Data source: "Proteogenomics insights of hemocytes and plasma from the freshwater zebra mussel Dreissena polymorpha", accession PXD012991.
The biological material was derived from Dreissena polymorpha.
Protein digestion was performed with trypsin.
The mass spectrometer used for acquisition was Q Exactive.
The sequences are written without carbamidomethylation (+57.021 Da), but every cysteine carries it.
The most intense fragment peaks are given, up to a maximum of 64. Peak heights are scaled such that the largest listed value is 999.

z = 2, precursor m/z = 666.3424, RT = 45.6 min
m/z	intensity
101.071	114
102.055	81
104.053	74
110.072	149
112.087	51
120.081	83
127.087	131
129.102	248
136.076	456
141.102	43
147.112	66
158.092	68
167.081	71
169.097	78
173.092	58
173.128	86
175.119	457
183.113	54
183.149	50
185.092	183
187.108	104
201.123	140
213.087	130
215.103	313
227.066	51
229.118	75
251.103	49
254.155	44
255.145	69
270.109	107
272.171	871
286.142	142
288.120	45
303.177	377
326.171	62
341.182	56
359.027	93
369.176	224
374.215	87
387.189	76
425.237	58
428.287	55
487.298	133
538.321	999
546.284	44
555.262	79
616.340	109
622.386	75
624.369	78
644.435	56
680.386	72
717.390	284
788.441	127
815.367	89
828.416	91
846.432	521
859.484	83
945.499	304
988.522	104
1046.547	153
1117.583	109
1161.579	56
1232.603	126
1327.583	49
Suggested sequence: VDATVETELAQR
Match confidence: near certain
PTMs: none | Formula: C55H94N16O22 | Monoisotopic mass: 1330.6729 Da | Mass error: -2.0 ppm | Matched intensity: 43% | Backbone bonds with an ion: 11 of 11 | Taxon: Dreissena polymorpha
Interpreted peaks:
175.119: y1
303.177: y2
374.215: y3
487.298: y4
616.340: y5
717.390: y6
846.432: y7
945.499: y8
1046.547: y9
1117.583: y10
1232.603: y11
215.103: b2
286.142: b3
387.189: b4
158.092: y1-NH3
828.416: y7-H2O
369.176: b4-H2O
187.108: a2
270.109: int(DAT-H2O)
288.120: int(DAT)
101.071: imm Q
102.055: imm E
112.087: imm R-NH3